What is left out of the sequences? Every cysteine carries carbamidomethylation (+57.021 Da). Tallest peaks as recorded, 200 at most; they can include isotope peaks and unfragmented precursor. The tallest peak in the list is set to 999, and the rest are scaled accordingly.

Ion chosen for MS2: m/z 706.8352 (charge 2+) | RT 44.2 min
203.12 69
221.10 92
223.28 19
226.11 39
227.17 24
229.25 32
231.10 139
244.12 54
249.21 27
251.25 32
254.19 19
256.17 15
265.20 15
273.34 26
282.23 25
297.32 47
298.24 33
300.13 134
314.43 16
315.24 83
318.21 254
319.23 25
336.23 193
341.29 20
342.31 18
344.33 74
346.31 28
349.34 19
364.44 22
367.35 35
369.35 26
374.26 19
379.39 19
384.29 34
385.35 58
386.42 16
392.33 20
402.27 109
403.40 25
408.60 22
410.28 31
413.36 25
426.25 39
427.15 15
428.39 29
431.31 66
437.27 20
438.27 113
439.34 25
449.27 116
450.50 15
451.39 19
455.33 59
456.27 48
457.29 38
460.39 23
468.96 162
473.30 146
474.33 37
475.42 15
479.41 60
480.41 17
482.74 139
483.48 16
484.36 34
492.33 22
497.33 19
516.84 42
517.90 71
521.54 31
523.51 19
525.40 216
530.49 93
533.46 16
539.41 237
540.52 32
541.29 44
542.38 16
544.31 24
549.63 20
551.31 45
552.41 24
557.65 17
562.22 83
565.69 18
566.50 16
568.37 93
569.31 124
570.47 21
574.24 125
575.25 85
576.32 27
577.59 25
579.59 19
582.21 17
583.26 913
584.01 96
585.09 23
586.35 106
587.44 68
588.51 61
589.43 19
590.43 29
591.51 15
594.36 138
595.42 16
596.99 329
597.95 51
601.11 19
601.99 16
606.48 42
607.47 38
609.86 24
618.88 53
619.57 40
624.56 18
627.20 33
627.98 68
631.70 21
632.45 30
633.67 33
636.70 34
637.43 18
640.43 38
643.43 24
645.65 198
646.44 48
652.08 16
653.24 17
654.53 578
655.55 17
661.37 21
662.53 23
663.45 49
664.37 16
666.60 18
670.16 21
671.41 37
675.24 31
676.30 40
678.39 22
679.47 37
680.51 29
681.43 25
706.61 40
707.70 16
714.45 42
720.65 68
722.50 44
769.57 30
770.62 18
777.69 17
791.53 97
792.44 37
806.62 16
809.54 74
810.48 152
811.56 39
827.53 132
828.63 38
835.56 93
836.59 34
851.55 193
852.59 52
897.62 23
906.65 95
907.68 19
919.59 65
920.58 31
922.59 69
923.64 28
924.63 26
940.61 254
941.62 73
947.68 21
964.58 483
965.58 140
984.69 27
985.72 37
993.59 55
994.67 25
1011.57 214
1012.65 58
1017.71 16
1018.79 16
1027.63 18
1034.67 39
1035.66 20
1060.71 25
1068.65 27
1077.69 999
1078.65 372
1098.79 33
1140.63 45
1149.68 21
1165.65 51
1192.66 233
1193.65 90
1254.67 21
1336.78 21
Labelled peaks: y2 +DS = 221.10 | y3 +D = 336.23 | y4 +L = 449.27 | y7 +QHI = 827.53 | y8 +L = 940.61 | y9 +A = 1011.57 | y10 +E = 1140.63 | y11 +N = 1254.67 | b4 = 402.27 | b5 +A = 473.30 | b6 +L = 586.35 | b7 +Q = 714.45 | b8 +H = 851.55 | b9 +I = 964.58 | b10 +L = 1077.69 | b10^2 = 539.41 | b11 +D = 1192.66 | b11^2 = 596.99 | y3-H2O = 318.21 | y4-H2O = 431.31 | y7-H2O = 809.54 | y7-NH3 = 810.48 | y8-H2O = 922.59 | y9-H2O = 993.59 | b4-H2O = 384.29 | b5-H2O = 455.33 | b6-H2O = 568.37 | b6-NH3 = 569.31 | b10-NH3 = 1060.71 | b12^2 or y12-H2O^2 = 654.53 | b4 iso1 = 403.40 | b5 iso1 = 474.33 | b6-NH3 iso1 = 570.47 | y7-NH3 iso1 = 811.56 | y7 iso1 = 828.63 | b8 iso1 = 852.59 | y8 iso1 = 941.62 | b9 iso1 = 965.58 | y9 iso1 = 1012.65 | b10 iso1 = 1078.65 | b11 iso1 = 1193.65
Candidate sequences:
#1 SANEALQHILDDS (confidence 99%)
Modified residues: none | Monoisotopic mass: 1411.6579 Da | Precursor mass error: -1.5 ppm | Intensity explained: 48% | Organism: Saccharomyces cerevisiae

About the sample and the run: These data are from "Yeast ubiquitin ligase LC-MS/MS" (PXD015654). Material from Saccharomyces cerevisiae was analysed. Sample conditions: material: cells; medium: synthetic complete medium (SILAC light/heavy); time: early logarithmic phase. Digest: trypsin. How were the spectra acquired? On LTQ Orbitrap Velos, using CID. The fragment scans are low resolution (about ±0.5 m/z).